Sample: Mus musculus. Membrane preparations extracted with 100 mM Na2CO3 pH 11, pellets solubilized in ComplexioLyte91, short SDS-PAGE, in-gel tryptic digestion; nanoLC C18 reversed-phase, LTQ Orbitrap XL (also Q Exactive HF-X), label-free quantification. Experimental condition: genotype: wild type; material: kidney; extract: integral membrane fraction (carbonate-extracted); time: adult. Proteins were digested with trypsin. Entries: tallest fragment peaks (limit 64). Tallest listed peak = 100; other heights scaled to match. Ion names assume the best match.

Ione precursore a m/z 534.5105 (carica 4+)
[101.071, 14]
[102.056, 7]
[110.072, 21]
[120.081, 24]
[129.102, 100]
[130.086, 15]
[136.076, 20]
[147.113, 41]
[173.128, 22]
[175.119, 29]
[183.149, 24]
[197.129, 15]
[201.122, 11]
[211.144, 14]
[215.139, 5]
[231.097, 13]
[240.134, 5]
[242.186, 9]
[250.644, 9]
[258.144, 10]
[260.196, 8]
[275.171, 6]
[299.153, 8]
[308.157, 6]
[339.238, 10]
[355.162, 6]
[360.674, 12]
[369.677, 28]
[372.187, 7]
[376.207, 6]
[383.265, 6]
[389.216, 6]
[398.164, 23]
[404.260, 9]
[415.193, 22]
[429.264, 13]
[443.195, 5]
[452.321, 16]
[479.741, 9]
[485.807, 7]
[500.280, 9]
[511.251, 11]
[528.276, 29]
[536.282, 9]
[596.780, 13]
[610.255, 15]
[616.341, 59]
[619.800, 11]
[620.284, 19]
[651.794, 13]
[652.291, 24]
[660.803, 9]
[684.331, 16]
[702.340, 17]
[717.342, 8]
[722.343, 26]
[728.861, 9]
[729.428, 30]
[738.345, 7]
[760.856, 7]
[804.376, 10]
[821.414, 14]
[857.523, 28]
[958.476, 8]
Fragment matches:
147.113,y1
275.171,y2
389.216,y3
536.282,y4
722.343,y6
821.414,y7
958.476,y8
479.741,y8++
596.780,y10++
660.803,y11++
717.342,y12++
760.856,y13++
804.376,y14++
415.193,b4
528.276,b5
308.157,b6++
702.340,b7
129.102,y1-H2O
130.086,y1-NH3
258.144,y2-NH3
372.187,y3-NH3
651.794,y11-H2O++
652.291,y11-NH3++
728.861,y13-CH4SO++
398.164,b4-NH3
511.251,b5-NH3
299.153,b6-H2O++
684.331,b7-H2O
500.280,a5
173.128,int. IS-CO
201.122,int. IS
101.071,imm. Q
102.056,imm. E
110.072,imm. H
120.081,imm. F
Candidates:
  KDGNISSIQSM(ox)HVGEFNQK: 99%
Mods: oxidation on M11; Formula: C89H143N27O32S; Protein: Solute carrier family 12 member 1 (Slc12a1, P55014); Organism: Mus musculus; Neutral mass: 2134.013 Da; Residues the ladder does not order: K1-N4, S10-M11, G14-E15